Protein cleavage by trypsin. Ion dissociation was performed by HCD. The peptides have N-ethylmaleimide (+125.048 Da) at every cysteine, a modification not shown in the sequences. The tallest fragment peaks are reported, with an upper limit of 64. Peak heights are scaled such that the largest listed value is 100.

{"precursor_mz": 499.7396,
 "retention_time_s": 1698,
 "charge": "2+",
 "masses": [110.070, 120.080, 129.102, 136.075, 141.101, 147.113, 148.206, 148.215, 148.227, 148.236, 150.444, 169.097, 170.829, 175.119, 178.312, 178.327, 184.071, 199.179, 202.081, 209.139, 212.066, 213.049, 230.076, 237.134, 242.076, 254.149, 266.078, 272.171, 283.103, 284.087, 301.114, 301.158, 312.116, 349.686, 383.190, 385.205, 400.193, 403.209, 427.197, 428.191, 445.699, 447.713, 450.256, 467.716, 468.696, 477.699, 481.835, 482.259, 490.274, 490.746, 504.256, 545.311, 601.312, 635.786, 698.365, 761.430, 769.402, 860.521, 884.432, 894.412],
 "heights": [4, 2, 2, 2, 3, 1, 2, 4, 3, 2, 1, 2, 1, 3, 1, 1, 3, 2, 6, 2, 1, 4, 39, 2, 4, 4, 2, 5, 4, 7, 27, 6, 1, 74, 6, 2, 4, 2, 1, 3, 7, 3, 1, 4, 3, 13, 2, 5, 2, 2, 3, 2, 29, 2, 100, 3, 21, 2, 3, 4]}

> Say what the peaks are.
175.119 → y1 +R
272.171 → y2 +P
403.209 → y3 +M
504.256 → y4 +T
601.312 → y5 +P
301.158 → y5 2+
698.365 → y6 +P
349.686 → y6 2+
769.402 → y7 +A
385.205 → y7 2+
884.432 → y8 +D
230.076 → b2 +ND
301.114 → b3 +A
212.066 → b2-H2O
213.049 → b2-NH3
283.103 → b3-H2O
284.087 → b3-NH3
202.081 → a2
141.101 → internal AP-CO
169.097 → internal AP
427.197 → internal PPTM

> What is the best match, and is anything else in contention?
NDAPPTMPR, 99%

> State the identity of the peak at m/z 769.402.
m/z 769.402 is due to y7, that is, the last 7 residues (APPTMPR), charge 1+.

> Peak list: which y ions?
y1, y2, y3, y4, y5, y6, y7 and y8.

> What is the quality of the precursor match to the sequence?
Against the calculated m/z of 499.7398, the error is -0.5 ppm.

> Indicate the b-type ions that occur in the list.
b2 and b3.